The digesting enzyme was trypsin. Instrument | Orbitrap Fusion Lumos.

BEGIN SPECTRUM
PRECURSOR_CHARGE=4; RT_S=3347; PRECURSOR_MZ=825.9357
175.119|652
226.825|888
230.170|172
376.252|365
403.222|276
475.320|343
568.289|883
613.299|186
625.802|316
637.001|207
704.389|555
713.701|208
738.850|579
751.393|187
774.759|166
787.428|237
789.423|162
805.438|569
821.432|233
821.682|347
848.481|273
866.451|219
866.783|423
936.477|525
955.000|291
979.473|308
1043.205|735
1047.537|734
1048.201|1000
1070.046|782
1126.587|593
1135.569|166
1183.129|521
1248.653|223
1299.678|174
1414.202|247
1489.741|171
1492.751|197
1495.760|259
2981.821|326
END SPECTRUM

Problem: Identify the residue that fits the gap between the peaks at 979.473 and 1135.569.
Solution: Subtraction gives 156.096, which matches the residue mass of arginine (R) (156.101).

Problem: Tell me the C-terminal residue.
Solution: R, that is, arginine.

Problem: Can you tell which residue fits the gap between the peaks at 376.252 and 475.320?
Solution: The residue mass of valine (V) is 99.068, which matches the gap of 99.068.

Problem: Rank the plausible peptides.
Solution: [TMTpro]-AVNDTMLLTEK[TMTpro]PEDRPQHQQADR (firm)

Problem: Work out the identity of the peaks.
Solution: 175.119: y_1 | 376.252: b_1 | 475.320: b_2 | 568.289: y_9(2+) | 625.802: y_10(2+) | 637.001: y_13(3+) | 704.389: b_4 | 713.701: y_15(3+) | 738.850: y_12(2+) | 751.393: y_16(3+) | 774.759: b_15(3+) | 787.428: b_5-18 | 805.438: b_5 | 821.432: precursor-18(4+) | 821.682: precursor-17(4+) | 866.451: y_19(3+) | 866.783: y_19(3+) M+1 | 936.477: b_6 | 955.000: y_13(2+) | 979.473: y_8 | 1070.046: y_15(2+) | 1126.587: y_16(2+) | 1135.569: y_9 | 1183.129: y_17(2+) | 1248.653: y_18(2+)

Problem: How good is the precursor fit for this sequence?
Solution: The error is -1.2 ppm relative to the theoretical m/z of 825.9367.

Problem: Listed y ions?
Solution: y1, y8, y9, y10, y12, y13, y15, y16, y17, y18 and y19.

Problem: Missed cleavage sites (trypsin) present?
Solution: No, none.